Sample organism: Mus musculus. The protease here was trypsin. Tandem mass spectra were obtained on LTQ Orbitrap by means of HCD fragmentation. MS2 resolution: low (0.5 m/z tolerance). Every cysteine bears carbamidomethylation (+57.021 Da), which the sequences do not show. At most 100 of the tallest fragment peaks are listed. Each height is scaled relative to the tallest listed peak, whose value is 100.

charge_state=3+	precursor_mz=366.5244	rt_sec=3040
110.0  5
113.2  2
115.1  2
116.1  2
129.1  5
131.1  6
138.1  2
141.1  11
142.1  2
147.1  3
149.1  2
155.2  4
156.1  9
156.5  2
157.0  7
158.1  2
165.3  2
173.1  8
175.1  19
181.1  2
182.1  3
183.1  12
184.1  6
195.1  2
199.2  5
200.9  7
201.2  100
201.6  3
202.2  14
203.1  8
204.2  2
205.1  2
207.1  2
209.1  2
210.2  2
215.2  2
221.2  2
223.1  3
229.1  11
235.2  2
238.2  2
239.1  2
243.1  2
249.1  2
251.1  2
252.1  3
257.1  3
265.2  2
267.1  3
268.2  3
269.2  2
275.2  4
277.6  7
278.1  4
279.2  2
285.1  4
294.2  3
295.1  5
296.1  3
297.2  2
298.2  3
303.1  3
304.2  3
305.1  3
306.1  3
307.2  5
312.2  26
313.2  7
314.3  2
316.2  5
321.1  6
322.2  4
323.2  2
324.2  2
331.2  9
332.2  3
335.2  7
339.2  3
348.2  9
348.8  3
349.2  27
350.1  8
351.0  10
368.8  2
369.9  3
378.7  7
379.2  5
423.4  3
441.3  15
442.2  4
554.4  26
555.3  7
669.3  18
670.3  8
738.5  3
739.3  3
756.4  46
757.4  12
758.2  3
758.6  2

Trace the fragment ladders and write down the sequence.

Precursor m/z = 366.5244, charge = 3+, neutral mass = 1096.551 Da.

For the y series, read from the C-terminus and start from water plus a proton (19.018):
y1 175.1: +156.1 = R
y2 312.2: +137.1 = H
y3 441.3: +129.1 = E
y4 554.4: +113.1 = L/I
y5 669.3: +114.9 = D
y6 756.4: +87.1 = S
Difference between MH+ and the last y ion: 341.2 = an unresolved gap

The steps fix [341.2]SDLEHR, where a mass stands for residues that they leave open. L is written for L/I.

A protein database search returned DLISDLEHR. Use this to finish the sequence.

Gap 341.2 -> DLI (341.195)
Its calculated mass is 1096.551 Da, and the precursor gives 1096.551.

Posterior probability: 0.99
Peak assignments:
| m/z | ion |
|---|---|
| 110.0 | imm. H |
| 175.1 | y1 |
| 201.2 | a2 |
| 229.1 | b2 |
| 312.2 | y2 |
| 441.3 | y3 |
| 442.2 | y3 13C |
| 554.4 | y4 |
| 555.3 | y4 13C |
| 669.3 | y5 |
| 670.3 | y5 13C |
| 756.4 | y6 |
| 757.4 | y6 13C |